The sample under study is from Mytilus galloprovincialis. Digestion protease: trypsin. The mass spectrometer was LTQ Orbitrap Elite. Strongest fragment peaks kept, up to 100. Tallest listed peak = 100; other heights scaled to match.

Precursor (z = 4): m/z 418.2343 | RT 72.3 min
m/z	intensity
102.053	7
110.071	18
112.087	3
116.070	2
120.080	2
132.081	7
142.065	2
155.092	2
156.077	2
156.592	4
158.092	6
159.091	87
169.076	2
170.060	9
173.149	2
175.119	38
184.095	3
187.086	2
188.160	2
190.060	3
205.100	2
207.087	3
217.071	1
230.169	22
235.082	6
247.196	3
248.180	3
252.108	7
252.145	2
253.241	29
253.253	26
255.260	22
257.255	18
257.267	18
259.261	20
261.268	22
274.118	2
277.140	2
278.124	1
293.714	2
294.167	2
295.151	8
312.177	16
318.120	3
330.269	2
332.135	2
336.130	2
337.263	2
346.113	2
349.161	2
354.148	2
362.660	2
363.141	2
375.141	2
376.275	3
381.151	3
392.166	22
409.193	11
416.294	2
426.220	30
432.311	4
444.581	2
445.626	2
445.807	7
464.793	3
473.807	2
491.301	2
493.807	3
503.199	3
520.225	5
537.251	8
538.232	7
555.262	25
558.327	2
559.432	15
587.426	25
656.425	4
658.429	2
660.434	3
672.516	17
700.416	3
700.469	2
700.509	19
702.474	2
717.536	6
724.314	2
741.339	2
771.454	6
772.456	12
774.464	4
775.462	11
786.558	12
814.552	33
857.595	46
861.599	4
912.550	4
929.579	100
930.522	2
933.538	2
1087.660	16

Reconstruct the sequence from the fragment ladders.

The 4+ precursor at m/z 418.2343 corresponds to a neutral mass of 1668.908 Da.

The y ladder begins at 19.018 (water plus a proton) and is read from the C-terminus:
y1 175.119: +156.101 = R
y2 312.177: +137.058 = H
y3 426.220: +114.043 = N
y4 555.262: +129.042 = E
y5 741.339: +186.077 = W
The whole peptide (MH+) lies 928.58 above the last y ion, matching a gap (residues unknown)

The b ladder begins at 1.007 (a proton) and is read from the N-terminus:
b1 587.426: +586.419 = K(+229.16) with the terminal +229.16
b2 700.509: +113.083 = L/I
b3 814.552: +114.043 = N
b4 929.579: +115.027 = D

The peptide in the match is [TMT6plex]-K[TMT6plex]LNDWENHR, at 1668.910 Da by calculation. These steps cannot tell L from I.

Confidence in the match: confident
Interpreted peaks: b4 (929.579), imm(W) (159.091), y1 (175.119), b3 (814.552), y3 (426.220), b1 (587.426), y4 (555.262), intact tag (230.169), b2 (700.509), imm(H) (110.071), a2 (672.516), y2 (312.177), a1 (559.432), a3 (786.558), y3-NH3 (409.193), y2-NH3 (295.151), y4-H2O (537.251), imm(E) (102.053), y4-NH3 (538.232), internal-NH (252.108), y1-NH3 (158.092), y2 2+ (156.592), b4-NH3 (912.550), internal-ENH (381.151), imm(R-NH3) (112.087), y3-NH3 2+ (205.100), y5-NH3 2+ (362.660), y5 (741.339), internal-ENH-H2O (363.141), y2-H2O (294.167), y5-NH3 (724.314)